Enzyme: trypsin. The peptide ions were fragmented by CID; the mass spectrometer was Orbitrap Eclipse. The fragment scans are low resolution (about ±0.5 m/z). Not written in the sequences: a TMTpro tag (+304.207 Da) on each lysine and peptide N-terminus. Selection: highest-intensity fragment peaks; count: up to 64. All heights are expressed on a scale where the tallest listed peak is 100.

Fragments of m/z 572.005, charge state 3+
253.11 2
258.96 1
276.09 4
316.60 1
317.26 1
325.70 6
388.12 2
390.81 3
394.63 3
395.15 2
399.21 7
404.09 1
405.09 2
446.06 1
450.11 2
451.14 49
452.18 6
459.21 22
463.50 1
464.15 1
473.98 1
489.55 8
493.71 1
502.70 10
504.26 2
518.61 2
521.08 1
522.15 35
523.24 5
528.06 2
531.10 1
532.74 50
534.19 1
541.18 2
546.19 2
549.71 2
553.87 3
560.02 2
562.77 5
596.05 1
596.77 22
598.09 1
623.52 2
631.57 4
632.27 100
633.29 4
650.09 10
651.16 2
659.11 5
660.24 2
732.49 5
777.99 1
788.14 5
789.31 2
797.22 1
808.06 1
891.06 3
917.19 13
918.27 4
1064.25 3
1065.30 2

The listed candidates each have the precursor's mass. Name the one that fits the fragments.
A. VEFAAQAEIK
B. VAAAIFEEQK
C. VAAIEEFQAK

C.

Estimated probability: 0.99
Fragment ions:
y(1) 451.14
y(2) 522.15
y(3) 650.09
y(4)^2 399.21
b(4) 659.11
b(5) 788.14
b(5)^2 394.63
b(6) 917.19
b(6)^2 459.21
b(7) 1064.25
b(7)^2 532.74
b(8)^2 596.77
b(9)^2 632.27
y(1) iso1 452.18
y(2) iso1 523.24
y(3) iso1 651.16
b(4) iso1 660.24
b(5) iso1 789.31
b(6) iso1 918.27